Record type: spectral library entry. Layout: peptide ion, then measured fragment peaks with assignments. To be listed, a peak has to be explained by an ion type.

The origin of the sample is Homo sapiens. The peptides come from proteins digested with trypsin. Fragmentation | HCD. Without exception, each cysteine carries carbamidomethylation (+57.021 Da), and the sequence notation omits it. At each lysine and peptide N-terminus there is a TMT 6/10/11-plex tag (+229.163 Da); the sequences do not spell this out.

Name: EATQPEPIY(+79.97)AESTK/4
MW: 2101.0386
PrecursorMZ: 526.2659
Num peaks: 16
101.07 22 Q immonium
216.04 86 Y(ph) immonium
230.17 59 cleaved tag
359.21 28 b1+
376.27 65 y1+
430.25 40 b2+
477.32 43 y2+
513.29 67 b3-H2O+
531.29 53 b3+
564.35 46 y3+
609.30 24 y8++
631.36 21 a4+
659.35 100 b4+
693.40 19 y4+
764.43 25 y5+
1007.46 23 y6+
Est. probability: 99%

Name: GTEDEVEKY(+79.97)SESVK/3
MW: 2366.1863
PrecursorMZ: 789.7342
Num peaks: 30
230.17 56 cleaved tag
287.19 5 b1+
376.27 36 y1+
475.34 9 y2+
517.28 10 b3+
562.37 19 y3+
632.31 43 b4+
673.86 19 b8++
689.87 16 y7++
691.42 5 y4+
733.35 5 a5+
745.39 7 y8-H2O++
757.07 100 precursor-H3PO4+++
761.35 18 b5+
778.45 11 y5+
783.73 74 precursor-H2O+++
795.38 8 b9++
803.93 13 y9++
859.44 17 y10-H2O++
860.42 12 b6+
868.45 15 y10++
903.41 13 b11++
925.96 5 y11++
937.92 10 b12-H2O++
946.93 6 b12++
987.46 7 b13-H2O++
989.46 13 b7+
996.46 4 b13++
1021.48 7 y6+
1041.01 4 y13++
Est. probability: 99%

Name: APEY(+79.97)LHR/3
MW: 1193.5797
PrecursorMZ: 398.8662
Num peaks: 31
102.06 3 E immonium
110.07 25 H immonium
112.09 4 R-NH3 immonium
136.08 3 Y immonium
156.59 21 y2++
157.11 3 y1-H2O+
158.09 6 y1-NH3+
175.12 52 y1+
199.11 3 int(PE-CO)
216.04 65 Y(ph) immonium
227.10 3 int(PE)
230.17 20 cleaved tag
273.21 14 a1+
294.17 8 y2-H2O+
295.15 4 y2-NH3+
301.21 100 b1+
312.18 48 y2+
392.86 5 precursor-H2O+++
425.26 22 y3+
447.70 8 y6++
470.13 5 int(PEY(+79.97))
494.18 3 int(Y(+79.97)LH)
499.30 15 a3+
527.30 55 b3+
668.29 17 y4+
742.33 4 a4+
752.32 3 b4-H2O+
770.33 14 b4+
779.32 9 y5-H2O+
797.33 8 y5+
894.38 3 y6+
Est. probability: 99%

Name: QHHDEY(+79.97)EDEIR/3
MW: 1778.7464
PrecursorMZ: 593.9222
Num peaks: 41
110.07 100 H immonium
112.09 4 R-NH3 immonium
158.09 6 y1-NH3+
175.12 30 y1+
216.04 6 Y(ph) immonium
230.17 8 cleaved tag
245.08 5 int(DE)
253.09 15 int(HD)
271.18 5 y2-NH3+
288.20 41 y2+
316.68 9 b3++
330.23 9 a1+
358.23 46 b1+
365.18 4 b4-H2O++
374.19 41 b4++
399.23 5 y3-H2O+
417.24 20 y3+
438.71 19 b5++
467.29 28 a2+
488.10 4 int(DEY(+79.97))
495.29 74 b2+
532.27 9 y4+
560.22 10 b6++
587.92 5 precursor-H2O+++
604.35 3 a3+
624.75 5 b7++
632.35 6 b3+
634.23 3 y9-H2O++
643.24 12 y9++
643.30 3 y5-H2O+
661.31 8 y5+
673.25 8 b8-H2O++
682.26 21 b8++
746.78 5 b9++
747.37 5 b4+
904.34 11 y6+
1015.37 10 y7-H2O+
1033.38 11 y7+
1130.40 4 y8-H2O+
1148.41 22 y8+
1285.47 3 y9+
Est. probability: 99%